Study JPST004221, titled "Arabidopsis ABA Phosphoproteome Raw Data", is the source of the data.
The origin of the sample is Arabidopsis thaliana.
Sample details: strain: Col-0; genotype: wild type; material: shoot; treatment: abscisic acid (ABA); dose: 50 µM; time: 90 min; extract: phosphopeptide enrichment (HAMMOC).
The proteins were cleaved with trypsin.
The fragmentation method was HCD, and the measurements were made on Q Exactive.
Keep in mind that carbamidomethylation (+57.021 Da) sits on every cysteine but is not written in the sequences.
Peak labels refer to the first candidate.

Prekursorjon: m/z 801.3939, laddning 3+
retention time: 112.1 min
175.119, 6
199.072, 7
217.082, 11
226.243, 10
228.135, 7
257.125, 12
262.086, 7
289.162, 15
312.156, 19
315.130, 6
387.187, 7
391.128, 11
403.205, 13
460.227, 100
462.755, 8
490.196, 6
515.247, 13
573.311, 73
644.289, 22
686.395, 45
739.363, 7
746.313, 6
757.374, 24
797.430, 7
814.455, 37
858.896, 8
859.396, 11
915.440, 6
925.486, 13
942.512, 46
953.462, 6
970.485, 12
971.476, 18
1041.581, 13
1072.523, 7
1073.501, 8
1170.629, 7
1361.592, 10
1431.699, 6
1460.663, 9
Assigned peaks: 175.119 y1+, 289.162 y2+, 403.205 y3+, 460.227 y4+, 573.311 y5+, 686.395 y6+, 814.455 y7+, 942.512 y8+, 1041.581 y9+, 1170.629 y10+, 1431.699 y12+, 217.082 b2+, 387.187 b4+, 515.247 b5+, 644.289 b6+, 757.374 b7+, 971.476 b9+, 1072.523 b10+, 1361.592 b12+, 1460.663 b13+, 797.430 y7-NH3+, 925.486 y8-NH3+, 199.072 b2-H2O+, 312.156 b3-H2O+, 739.363 b7-H2O+, 953.462 b9-H2O+, 228.135 internal-VQ, 257.125 internal-QQ, 262.086 internal-TC, 315.130 internal-GQE, 391.128 internal-TCE, 490.196 internal-VTCE
Rank 1: DTLGQEIN(deam)VTCEVQQLLGNNR (probable)
Modifications: deamidation on N8
Protein: ATP synthase subunit beta, chloroplastic (atpB, P19366)
Organism: Arabidopsis thaliana
Precursor neutral mass: 2401.160 Da
Order not fixed by the main ion series: D1-T2, L3-G4, N8-V9